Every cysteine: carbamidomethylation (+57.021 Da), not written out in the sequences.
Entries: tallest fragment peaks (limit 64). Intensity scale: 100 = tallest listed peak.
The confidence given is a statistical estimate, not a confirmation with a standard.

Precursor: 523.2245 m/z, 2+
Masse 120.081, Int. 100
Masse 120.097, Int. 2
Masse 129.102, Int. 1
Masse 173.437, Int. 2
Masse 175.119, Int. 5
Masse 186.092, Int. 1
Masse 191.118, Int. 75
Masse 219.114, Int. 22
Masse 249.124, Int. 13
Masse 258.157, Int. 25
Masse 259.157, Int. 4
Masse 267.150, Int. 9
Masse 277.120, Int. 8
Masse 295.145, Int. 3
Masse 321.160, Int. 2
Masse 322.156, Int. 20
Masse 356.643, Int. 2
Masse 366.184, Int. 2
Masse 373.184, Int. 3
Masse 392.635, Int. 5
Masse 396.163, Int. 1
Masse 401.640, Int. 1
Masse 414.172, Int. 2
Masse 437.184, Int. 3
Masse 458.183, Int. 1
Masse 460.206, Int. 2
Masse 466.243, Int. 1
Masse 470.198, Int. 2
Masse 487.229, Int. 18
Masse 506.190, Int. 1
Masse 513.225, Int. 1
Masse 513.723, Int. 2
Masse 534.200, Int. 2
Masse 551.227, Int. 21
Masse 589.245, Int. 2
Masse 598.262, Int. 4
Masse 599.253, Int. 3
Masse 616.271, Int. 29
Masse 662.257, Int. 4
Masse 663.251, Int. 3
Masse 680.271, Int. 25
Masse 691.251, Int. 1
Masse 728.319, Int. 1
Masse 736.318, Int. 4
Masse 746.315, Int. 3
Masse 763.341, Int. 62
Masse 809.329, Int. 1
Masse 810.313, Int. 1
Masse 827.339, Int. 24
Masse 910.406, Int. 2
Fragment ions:
- 120.081: imm. F
- 175.119: y1
- 191.118: a2
- 219.114: b2
- 249.124: int FE-CO
- 258.157: y2-CH4SO
- 267.150: int FF-CO
- 277.120: int FE
- 295.145: int FF
- 322.156: y2
- 366.184: b3
- 373.184: y3-CH4SO
- 414.172: y6^2+
- 437.184: y3
- 487.229: y4-CH4SO
- 506.190: int FEND
- 534.200: y4-NH3
- 551.227: y4
- 616.271: y5-CH4SO
- 662.257: y5-H2O
- 680.271: y5
- 763.341: y6-CH4SO
- 809.329: y6-H2O
- 810.313: y6-NH3
- 827.339: y6
- 910.406: y7-CH4SO
Possible peptides:
* AFFENDM[+15.9949]R	near certain, 99%
Elemental formula: C45H64N12O15S; Precursor mass error: +0.9 ppm; Intensity explained: 90%; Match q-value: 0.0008; Precursor neutral mass: 1044.434 Da

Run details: The biological source of the sample is Fusobacterium nucleatum subsp. nucleatum ATCC 23726. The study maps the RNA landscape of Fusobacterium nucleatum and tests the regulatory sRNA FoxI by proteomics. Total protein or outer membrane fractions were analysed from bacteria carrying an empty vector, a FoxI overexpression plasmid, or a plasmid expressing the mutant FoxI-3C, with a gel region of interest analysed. Sample conditions: strain: ATCC 23726. Digestion protease: trypsin. Instrument: Orbitrap Fusion (fragmentation by HCD).